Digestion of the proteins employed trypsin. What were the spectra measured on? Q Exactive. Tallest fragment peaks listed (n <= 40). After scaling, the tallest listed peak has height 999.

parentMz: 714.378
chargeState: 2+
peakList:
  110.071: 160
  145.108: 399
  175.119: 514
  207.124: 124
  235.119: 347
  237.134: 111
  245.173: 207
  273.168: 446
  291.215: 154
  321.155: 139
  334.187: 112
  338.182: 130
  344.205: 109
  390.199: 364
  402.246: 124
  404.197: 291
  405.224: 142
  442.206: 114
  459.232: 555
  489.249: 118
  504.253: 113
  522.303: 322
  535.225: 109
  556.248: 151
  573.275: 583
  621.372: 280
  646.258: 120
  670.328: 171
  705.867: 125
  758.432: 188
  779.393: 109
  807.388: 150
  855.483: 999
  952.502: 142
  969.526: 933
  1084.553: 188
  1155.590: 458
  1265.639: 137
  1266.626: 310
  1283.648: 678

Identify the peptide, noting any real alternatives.
[iTRAQ4plex]-QADNPHVALYR
Confidence: confident

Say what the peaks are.
855.483: y7; 969.526: y8; 573.275: b4; 459.232: b3; 175.119: y1; 1155.590: y10; 273.168: b1; 145.108: tag ion; 235.119: int PH; 522.303: y4; 404.197: b6^2; 621.372: y5; 245.173: a1; 1084.553: y9; 758.432: y6; 670.328: b5; 110.071: imm H; 556.248: b4-17; 807.388: b6; 952.502: y8-17; 405.224: int PHVA; 321.155: y2-17; 338.182: y2; 705.867: prec-17^2; 207.124: int PH-28; 489.249: b8^2; 442.206: b3-17; 334.187: int PHV; 237.134: int HV; 779.393: a6; 344.205: b2

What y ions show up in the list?
y1, y2, y4, y5, y6, y7, y8, y9 and y10.

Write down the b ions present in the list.
b1, b2, b3, b4, b5, b6 and b8.

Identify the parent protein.
Hypoxia up-regulated protein 1 (Hyou1, Q9JKR6), residues 107 to 117.